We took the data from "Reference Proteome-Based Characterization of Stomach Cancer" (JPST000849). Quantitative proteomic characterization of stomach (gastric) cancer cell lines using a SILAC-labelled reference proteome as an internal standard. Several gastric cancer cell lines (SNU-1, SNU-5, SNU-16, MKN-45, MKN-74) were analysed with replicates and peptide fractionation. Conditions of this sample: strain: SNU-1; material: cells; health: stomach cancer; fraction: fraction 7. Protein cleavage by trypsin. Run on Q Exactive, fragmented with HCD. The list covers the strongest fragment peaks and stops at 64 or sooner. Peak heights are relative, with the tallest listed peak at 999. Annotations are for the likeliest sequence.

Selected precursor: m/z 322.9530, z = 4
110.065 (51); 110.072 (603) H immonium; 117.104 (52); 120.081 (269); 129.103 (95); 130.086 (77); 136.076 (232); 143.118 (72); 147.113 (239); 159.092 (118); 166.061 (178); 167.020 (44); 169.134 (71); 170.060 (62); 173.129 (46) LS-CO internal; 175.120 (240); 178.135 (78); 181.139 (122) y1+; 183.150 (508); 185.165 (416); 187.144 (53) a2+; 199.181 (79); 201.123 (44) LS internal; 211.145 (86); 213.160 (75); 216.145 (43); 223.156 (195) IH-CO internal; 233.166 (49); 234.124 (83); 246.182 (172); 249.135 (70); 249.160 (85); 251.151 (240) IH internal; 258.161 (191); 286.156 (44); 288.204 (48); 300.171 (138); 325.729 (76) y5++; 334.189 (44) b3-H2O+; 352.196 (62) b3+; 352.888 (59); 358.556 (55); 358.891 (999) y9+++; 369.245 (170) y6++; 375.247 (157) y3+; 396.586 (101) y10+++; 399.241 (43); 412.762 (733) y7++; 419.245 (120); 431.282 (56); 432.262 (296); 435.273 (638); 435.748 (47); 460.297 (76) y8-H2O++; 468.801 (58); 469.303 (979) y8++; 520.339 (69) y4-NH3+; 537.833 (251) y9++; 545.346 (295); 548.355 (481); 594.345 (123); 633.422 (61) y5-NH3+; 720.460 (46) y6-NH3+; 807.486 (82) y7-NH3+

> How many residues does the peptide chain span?
It has 11 residues.

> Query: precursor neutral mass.
Computed: 1287.783 Da. Method: (m/z − 1.00728) × 4.

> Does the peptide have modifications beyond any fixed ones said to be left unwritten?
Yes, list a heavy SILAC label on R8 and a heavy SILAC label on R11.

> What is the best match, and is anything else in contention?
* TIHLSSIR[Label:13C(6)]PPR[Label:13C(6)] (confidence 99%)

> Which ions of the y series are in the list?
y1, y3, y5, y6, y7, y8, y9 and y10.

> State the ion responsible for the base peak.
The peak at m/z 358.891 comes from y9+++, that is, the last 9 residues (HLSSIRPPR), charge 3+.